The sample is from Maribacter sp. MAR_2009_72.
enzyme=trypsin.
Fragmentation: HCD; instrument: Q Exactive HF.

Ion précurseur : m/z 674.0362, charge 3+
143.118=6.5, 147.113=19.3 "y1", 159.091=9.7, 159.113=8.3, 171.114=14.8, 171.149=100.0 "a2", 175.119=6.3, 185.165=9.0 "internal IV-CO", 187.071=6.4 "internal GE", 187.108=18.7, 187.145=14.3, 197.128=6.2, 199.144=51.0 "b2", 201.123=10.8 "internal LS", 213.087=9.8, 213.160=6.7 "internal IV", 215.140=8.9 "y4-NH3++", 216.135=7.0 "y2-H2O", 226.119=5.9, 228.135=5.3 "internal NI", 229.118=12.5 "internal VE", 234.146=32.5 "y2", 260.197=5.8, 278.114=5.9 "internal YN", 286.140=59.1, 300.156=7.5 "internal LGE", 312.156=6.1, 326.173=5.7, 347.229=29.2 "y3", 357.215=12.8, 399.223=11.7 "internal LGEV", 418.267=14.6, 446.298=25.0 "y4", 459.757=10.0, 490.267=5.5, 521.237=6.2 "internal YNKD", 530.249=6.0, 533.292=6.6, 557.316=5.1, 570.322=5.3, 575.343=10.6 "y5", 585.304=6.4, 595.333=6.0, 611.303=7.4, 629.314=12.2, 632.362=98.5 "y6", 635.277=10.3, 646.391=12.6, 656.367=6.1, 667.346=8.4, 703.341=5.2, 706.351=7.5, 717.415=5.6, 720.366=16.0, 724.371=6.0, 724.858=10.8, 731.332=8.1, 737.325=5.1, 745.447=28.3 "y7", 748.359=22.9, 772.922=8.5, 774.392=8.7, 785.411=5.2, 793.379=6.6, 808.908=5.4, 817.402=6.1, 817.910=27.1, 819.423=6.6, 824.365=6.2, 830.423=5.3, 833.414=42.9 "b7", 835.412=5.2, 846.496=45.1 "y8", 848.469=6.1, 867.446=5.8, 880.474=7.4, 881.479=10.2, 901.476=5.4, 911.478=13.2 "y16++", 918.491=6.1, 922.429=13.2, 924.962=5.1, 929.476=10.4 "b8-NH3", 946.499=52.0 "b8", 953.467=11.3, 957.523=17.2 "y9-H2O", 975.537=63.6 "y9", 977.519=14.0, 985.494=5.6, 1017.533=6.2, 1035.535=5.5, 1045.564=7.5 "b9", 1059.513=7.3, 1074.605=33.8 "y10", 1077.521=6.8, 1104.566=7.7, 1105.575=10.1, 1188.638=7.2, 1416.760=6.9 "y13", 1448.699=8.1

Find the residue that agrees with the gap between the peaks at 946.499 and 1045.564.
They sit 99.065 apart, and that matches valine (V) (residue mass 99.068).

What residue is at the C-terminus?
That is lysine (K).

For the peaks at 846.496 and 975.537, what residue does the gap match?
The residue matching the gap of 129.041 is glutamate (E), residue mass 129.043.

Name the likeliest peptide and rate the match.
1) VVYNKDNIVETLGEVLSK | 99%
Probable second peptide in the scan: LGDVSVDDLSHYAIDGTIK/3 at m/z 673.34, with 171.11: b2; 260.20: y2; 286.14: b3; 418.27: y4; 533.29: y5; 717.42: y7; 880.47: y8; 1017.53: y9; 1104.57: y10